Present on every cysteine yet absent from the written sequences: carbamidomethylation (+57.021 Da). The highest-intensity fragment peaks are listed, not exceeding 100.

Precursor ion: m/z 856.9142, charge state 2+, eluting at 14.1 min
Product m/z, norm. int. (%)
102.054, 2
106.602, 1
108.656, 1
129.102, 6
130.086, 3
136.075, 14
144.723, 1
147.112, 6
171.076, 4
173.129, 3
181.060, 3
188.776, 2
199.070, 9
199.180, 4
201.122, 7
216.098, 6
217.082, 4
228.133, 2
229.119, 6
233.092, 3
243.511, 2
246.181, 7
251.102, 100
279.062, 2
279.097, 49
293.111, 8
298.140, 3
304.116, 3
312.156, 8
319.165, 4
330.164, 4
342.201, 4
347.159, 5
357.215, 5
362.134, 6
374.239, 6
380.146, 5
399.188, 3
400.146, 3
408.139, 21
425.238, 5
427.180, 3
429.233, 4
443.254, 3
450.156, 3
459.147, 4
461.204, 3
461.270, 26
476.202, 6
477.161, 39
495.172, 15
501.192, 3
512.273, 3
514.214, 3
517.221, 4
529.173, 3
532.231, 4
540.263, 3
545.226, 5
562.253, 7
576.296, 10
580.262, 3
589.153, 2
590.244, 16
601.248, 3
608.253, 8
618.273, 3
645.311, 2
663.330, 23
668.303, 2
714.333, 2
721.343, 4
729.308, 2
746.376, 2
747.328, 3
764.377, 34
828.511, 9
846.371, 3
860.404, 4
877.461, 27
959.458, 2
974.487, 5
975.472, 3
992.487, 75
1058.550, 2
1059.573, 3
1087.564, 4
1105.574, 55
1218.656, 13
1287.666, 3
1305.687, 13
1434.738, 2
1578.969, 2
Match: DYESLIDLTSDSQVK (prob. 99%)
PTMs: none
Formula: C73H117N17O30
Calculated mass: 1711.8152 Da
Explained intensity: 80%
Backbone bonds with an ion: 13 of 14
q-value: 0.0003
Observed mass: 1711.814 Da
Stretches of unproven order: D1-Y2
Marked peaks: 147.112 y1, 246.181 y2, 374.239 y3, 461.270 y4, 576.296 y5, 663.330 y6, 764.377 y7, 877.461 y8, 992.487 y9, 1105.574 y10, 1218.656 y11, 1305.687 y12, 1434.738 y13, 279.097 b2, 408.139 b3, 495.172 b4, 608.253 b5, 721.343 b6, 129.102 y1-H2O, 130.086 y1-NH3, 357.215 y3-NH3, 1087.564 y10-H2O, 1287.666 y12-H2O, 477.161 b4-H2O, 590.244 b5-H2O, 251.102 a2, 380.146 a3, 580.262 a5, 173.129 internal SL-CO, 199.070 internal ES-H2O, 201.122 internal SL, 216.098 internal SQ, 217.082 internal ES, 228.133 internal QV, 229.119 internal ID, 293.111 internal YE, 304.116 internal TSD, 312.156 internal ESL-H2O, 330.164 internal ESL, 342.201 internal LID, 429.233 internal SLID, 102.054 immonium E, 136.075 immonium Y

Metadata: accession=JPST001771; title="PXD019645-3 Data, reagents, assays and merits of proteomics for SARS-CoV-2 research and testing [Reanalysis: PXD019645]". Experimental condition: material: cells. Proteolytic enzyme: trypsin. What were the spectra measured on? Orbitrap Fusion Lumos.